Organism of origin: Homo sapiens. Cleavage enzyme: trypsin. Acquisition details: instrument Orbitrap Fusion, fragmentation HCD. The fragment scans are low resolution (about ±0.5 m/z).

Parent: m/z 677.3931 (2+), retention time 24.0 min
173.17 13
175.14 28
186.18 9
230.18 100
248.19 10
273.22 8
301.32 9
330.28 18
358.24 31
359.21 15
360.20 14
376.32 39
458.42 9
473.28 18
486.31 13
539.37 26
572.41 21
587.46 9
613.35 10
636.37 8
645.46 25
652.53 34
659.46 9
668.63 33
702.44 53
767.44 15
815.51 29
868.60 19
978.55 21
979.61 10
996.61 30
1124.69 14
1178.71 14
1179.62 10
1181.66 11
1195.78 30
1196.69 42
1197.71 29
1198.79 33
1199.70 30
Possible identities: {"[TMT6plex]-QQTDIYK[TMT6plex]": 0.99}
Formula: C55[13C]8H102N12[15N]2O18
Mass error: +0.8 ppm
Protein: KAT8 regulatory NSL complex subunit 1 (KANSL1, Q7Z3B3)
Measured neutral mass: 1352.772 Da
Peak annotations: a1 330.28, b1 358.24, y1 376.32, a2 458.42, b2 486.31, y2 539.37, b3 587.46, y3 652.53, precursor-H2O++ 668.63, b4 702.44, y4 767.44, b5 815.51, y5 868.60, b6 978.55, y6 996.61